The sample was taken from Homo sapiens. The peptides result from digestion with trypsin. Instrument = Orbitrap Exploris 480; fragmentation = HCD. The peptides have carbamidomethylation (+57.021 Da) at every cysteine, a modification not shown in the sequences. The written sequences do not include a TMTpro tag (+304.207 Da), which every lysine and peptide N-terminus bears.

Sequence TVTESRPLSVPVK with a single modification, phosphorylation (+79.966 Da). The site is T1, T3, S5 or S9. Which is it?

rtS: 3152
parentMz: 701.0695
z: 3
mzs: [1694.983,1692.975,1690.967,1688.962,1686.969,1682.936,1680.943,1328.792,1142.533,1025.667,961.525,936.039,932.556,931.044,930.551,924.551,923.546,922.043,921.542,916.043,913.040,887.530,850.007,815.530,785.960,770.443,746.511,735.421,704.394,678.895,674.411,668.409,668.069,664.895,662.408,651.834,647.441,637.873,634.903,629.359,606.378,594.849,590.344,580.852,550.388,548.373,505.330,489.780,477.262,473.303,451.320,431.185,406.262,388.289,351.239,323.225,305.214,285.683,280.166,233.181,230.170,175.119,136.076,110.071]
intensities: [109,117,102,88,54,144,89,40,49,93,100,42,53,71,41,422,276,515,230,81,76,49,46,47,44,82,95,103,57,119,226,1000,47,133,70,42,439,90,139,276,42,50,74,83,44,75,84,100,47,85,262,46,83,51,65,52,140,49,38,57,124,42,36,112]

b6^2 at 489.780 and b8^2 at 594.849 will fit S9 but will not fit S5. b6^2 at 489.780, b8^2 at 594.849 and b4 at 735.421 can be explained by S9 but not by T3. A fit to b6^2 at 489.780, b2 at 505.330 and b4 at 735.421 is obtained with S9 and not with T1. Answer: S9 (TVTESRPLS(ph)VPVK).

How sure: secure
Annotated peaks: 305.214 intact tag | 406.262 b1 | 451.320 y1 | 489.780 b6^2 | 505.330 b2 | 550.388 y2 | 594.849 b8^2 | 606.378 b3 | 629.359 b9-98^2 | 634.903 y9-98^2 | 647.441 y3 | 668.409 prec-98^3 | 678.895 b10-98^2 | 735.421 b4 | 746.511 y4 | 815.530 y5-98 | 961.525 b6-17 | 1025.667 y7-98